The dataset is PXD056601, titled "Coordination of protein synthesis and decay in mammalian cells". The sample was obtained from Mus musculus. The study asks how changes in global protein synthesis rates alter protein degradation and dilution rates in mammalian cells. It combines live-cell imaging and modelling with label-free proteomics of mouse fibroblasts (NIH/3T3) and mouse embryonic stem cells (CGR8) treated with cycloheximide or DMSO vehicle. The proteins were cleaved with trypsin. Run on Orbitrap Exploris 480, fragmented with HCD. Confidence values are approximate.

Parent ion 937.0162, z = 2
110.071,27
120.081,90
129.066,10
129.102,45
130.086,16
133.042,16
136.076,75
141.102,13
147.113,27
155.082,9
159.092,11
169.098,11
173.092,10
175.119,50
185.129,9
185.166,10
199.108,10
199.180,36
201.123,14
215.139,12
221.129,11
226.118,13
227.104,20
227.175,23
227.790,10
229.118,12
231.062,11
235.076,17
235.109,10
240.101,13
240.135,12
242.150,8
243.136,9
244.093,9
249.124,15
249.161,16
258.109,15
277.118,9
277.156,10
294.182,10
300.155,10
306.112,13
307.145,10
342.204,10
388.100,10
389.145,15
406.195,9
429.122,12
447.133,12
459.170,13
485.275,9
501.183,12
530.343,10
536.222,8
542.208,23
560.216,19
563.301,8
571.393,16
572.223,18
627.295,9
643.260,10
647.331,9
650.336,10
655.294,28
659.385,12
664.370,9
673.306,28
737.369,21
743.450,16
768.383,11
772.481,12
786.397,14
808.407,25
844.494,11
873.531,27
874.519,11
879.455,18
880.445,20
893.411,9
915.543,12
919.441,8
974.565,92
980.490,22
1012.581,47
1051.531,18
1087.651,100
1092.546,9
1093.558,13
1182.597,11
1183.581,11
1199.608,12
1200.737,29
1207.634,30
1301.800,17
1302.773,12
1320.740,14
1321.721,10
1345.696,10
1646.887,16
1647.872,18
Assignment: ILDDDTIITTLENLKR
Estimated confidence: 0.99
Modified residues: none | Molecular formula: C81H141N21O29 | Monoisotopic mass: 1872.0204 Da | Error: -1.4 ppm | Explained intensity: 29% | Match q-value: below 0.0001 | From protein: Cytoplasmic dynein 1 heavy chain 1 (Dync1h1, Q9JHU4) | Position in protein: 3758-3773 | Order not shown by the fragments: N13-K15
Annotated peaks: 1087.651 y9; 974.565 y8; 175.119 y1; 199.180 a2; 1200.737 y10; 655.294 b6-H2O; 673.306 b6; 873.531 y7; 227.175 b2; 1301.800 y11; 1646.887 y14; 786.397 b7; 772.481 y6; 659.385 y5; 768.383 b7-H2O; 530.343 y4; 342.204 b3; 485.275 int(ENLK)
Probable co-eluting peptide: EKLC[Carbamidomethyl]YVALDFEQEMATAASSSSLEK (3+, m/z 936.44): 147.113 y1; 650.336 y6; 737.369 y7; 808.407 y8; 980.490 y10; 1051.531 y11; 1092.546 b9